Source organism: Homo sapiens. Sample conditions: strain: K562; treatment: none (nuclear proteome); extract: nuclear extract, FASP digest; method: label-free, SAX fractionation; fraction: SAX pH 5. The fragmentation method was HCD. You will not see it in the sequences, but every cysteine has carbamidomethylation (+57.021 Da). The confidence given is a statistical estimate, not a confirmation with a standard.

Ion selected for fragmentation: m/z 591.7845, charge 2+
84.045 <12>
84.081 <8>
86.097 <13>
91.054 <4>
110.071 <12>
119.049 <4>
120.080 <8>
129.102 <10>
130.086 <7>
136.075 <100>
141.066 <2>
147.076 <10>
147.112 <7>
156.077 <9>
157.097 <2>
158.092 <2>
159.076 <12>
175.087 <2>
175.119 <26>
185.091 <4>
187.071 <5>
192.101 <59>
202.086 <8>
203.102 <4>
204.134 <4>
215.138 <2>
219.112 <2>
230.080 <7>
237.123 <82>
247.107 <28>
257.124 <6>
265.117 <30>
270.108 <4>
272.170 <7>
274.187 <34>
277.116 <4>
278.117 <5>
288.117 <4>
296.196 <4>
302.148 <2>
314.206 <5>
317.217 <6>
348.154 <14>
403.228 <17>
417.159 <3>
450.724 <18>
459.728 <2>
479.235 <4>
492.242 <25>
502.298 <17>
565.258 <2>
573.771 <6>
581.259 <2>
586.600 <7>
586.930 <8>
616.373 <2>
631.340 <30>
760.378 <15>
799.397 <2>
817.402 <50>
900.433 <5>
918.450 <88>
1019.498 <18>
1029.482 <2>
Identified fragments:
ion	m/z
immonium E-H2O	84.05
immonium Y	136.08
int(TG-H2O)	141.07
y1-NH3	158.09
int(TG)	159.08
y1	175.12
int(TT-H2O)	185.09
int(GE)	187.07
int(TT)	203.10
a2	237.12
b2-H2O	247.11
b2	265.12
int(TGE-H2O)	270.11
y2	274.19
int(TGE)	288.12
b3-H2O	348.15
y3	403.23
int(TGEE)	417.16
y8-H2O 2+	450.72
y8 2+	459.73
y4	502.30
y5	631.34
y6	760.38
y7-H2O	799.40
y7	817.40
y8-H2O	900.43
y8	918.45
y9	1019.50
Top hit: YTTGEEVEVR
Conf.: 0.99
Mods: none
Monoisotopic mass: 1181.5564 Da
Share of listed intensity explained: 69%
Protein: ATP-dependent RNA helicase SUPV3L1, mitochondrial (SUPV3L1, Q8IYB8)
Position in protein: 334-343
Organism: Homo sapiens
Residues whose order the peaks leave open: none